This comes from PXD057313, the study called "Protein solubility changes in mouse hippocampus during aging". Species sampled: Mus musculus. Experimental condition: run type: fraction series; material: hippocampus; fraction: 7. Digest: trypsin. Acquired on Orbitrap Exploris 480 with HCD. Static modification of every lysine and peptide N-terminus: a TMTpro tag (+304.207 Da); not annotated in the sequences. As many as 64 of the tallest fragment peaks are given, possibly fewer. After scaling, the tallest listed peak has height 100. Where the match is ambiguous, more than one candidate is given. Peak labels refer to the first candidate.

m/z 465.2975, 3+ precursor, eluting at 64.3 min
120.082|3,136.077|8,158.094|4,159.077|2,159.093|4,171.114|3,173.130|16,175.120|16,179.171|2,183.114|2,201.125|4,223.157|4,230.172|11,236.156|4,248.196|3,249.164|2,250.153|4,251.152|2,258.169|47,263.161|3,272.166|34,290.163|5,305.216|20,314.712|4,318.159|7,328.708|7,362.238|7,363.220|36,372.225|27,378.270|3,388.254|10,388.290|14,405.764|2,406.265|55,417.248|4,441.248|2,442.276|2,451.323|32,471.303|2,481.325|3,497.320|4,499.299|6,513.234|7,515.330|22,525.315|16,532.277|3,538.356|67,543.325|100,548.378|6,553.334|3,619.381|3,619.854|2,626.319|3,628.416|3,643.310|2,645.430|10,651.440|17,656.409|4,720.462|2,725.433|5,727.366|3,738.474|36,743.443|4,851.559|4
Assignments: y1 (451.32), y2 (538.36), y3 (651.44), y4 (738.47), y5 (851.56), b1 (406.27), b2 (543.33), b2++ (272.17), b3 (656.41), b3++ (328.71), b4 (743.44), b4++ (372.23), y4-H2O (720.46), b2-H2O (525.32), b2-H2O++ (263.16), b4-H2O (725.43), b4-H2O++ (363.22), a1 (378.27), a2 (515.33), a3 (628.42), internal IS-CO (173.13), internal IS-H2O (183.11), internal IS (201.13), internal HI-CO (223.16), internal HI (251.15), cleaved tag (305.22)
Ranking: {"THISISK": "98%"}
Mods: only the fixed ones | Elemental formula: C50[13C]14H110N12[15N]4O17 | Theoretical neutral mass: 1392.8586 Da | Precursor mass error: +8.7 ppm